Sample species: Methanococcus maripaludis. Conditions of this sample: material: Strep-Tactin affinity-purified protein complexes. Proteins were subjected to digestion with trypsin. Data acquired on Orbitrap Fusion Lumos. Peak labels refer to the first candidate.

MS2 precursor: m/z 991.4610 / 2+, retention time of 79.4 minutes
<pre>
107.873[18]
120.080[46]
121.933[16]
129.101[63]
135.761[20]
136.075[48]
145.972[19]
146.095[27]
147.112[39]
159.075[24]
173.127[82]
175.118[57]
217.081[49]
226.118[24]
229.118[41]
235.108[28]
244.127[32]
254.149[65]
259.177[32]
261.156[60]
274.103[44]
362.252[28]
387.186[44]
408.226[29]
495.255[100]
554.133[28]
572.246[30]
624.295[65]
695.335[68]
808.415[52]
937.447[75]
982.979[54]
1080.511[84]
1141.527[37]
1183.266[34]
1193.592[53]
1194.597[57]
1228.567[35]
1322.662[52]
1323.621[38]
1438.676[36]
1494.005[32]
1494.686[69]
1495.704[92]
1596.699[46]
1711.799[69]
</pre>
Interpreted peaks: 120.080 -> immonium F, 129.101 -> y_1-H2O, 147.112 -> y_1, 159.075 -> b_2, 217.081 -> DT internal, 229.118 -> ID internal, 235.108 -> SF internal, 244.127 -> y_2-NH3, 254.149 -> b_3-H2O, 261.156 -> y_2, 274.103 -> DTG internal, 387.186 -> b_4, 408.226 -> y_3, 495.255 -> y_4, 624.295 -> y_5, 695.335 -> y_6, 808.415 -> y_7, 937.447 -> y_8, 1080.511 -> y_9, 1193.592 -> y_10, 1194.597 -> y_10 isotope, 1322.662 -> y_11, 1494.686 -> y_13
Leading candidate: ASIDTGDELE[Methyl]ELAESFNK
ID confidence: 80%
Close rivals: ASIDTGDELEE[Methyl]LAESFNK (confidence 5%)
Too few site-determining ions to place the modification firmly.